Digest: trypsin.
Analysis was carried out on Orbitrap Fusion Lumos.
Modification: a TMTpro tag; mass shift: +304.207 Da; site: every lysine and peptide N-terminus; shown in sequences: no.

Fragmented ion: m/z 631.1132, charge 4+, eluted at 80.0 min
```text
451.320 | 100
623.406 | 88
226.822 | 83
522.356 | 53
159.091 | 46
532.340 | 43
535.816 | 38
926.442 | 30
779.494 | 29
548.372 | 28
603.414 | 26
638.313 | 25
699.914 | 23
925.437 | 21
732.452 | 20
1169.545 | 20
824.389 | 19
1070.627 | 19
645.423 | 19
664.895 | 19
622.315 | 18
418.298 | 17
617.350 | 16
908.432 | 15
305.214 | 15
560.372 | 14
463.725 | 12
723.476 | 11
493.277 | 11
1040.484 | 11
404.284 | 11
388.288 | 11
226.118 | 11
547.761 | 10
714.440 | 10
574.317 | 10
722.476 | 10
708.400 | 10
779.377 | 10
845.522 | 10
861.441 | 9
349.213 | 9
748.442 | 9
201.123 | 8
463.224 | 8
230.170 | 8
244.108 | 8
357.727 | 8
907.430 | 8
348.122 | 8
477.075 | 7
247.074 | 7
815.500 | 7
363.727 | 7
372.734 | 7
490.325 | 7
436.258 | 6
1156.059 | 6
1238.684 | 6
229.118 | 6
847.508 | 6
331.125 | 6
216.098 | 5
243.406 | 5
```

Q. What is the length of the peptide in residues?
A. 17 amino acid residues.

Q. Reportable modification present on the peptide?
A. No, there is none to report.

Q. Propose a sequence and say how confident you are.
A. LNLSLDSQLYPQISGHK - confident

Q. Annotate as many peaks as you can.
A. 451.32: y1, 845.52: y5, 1070.63: y7, 535.82: y7++, 617.35: y8++, 418.30: b1, 532.34: b2, 645.42: b3, 732.45: b4, 714.44: b4-H2O, 331.13: DSQ internal, 305.21: intact tag

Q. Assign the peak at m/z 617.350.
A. Identity of m/z 617.350: y8++ - the last 8 residues (YPQISGHK), charge 2+.